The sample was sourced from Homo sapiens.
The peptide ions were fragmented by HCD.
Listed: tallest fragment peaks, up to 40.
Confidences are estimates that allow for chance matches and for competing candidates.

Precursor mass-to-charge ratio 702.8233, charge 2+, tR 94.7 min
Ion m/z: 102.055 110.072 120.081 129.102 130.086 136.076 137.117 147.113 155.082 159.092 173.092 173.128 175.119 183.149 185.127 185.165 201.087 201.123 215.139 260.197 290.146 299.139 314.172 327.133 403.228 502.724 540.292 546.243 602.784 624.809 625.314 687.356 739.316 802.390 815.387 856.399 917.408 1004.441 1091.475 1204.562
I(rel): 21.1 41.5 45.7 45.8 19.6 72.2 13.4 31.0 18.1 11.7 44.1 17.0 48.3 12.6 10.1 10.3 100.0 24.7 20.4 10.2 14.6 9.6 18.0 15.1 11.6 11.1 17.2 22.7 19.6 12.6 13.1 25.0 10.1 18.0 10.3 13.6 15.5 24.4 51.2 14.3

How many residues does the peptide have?
12 residues long.

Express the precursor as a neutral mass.
1403.632 Da, found by subtracting 1.00728 from the m/z and multiplying the difference by 2.

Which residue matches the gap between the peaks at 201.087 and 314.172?
Delta = 113.085; match: leucine or isoleucine (L/I) (residue mass 113.084).

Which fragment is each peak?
{"immonium E": 102.055, "immonium H": 110.072, "immonium F": 120.081, "a2": 173.092, "internal LS-CO": 173.128, "y1": 175.119, "b2": 201.087, "internal LS": 201.123, "y2": 290.146, "b3": 314.172, "y3": 403.228, "y8++": 502.724, "y4": 540.292, "y9++": 546.243, "y10++": 602.784, "y5": 687.356, "y6": 802.390, "y7": 917.408, "y8": 1004.441, "y9": 1091.475, "y10": 1204.562}

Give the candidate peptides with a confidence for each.
  AELSSDDFHLDR (99%)